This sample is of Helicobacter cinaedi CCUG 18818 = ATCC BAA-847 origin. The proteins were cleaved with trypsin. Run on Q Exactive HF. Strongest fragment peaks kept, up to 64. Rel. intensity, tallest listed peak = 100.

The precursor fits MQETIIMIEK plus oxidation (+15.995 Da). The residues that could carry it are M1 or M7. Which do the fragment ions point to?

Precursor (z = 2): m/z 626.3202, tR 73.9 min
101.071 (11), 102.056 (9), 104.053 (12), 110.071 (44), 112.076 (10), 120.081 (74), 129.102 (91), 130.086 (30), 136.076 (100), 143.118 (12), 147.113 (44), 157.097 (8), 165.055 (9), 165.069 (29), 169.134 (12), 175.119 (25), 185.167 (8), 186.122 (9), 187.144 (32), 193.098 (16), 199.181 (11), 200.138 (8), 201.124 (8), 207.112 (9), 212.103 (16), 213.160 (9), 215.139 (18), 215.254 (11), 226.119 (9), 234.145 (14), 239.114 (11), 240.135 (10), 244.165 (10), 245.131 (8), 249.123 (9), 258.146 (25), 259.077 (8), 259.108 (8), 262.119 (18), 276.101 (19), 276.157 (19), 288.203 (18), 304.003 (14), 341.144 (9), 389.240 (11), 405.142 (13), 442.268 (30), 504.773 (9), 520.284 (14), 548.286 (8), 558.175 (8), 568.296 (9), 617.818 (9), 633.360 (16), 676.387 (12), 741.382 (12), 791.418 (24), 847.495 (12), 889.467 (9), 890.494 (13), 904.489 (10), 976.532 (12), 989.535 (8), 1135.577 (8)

Localized to M1: M(+15.99)QETIIMIEK. Modification at M1 explains b2 at 276.101, y4 at 520.284 and y5 at 633.360; modification at M7 does not.

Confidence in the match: almost certain, 99%
Peak labels:
101.07: imm(Q)
102.06: imm(E)
104.05: imm(M)
129.10: y1-H2O
130.09: y1-NH3
147.11: y1
212.10: b2-CH4SO
258.15: y2-H2O
259.08: b2-NH3
276.10: b2
276.16: y2
341.14: b3-CH4SO
389.24: y3
405.14: b3
520.28: y4
617.82: precursor-NH3++
633.36: y5
847.50: y7
976.53: y8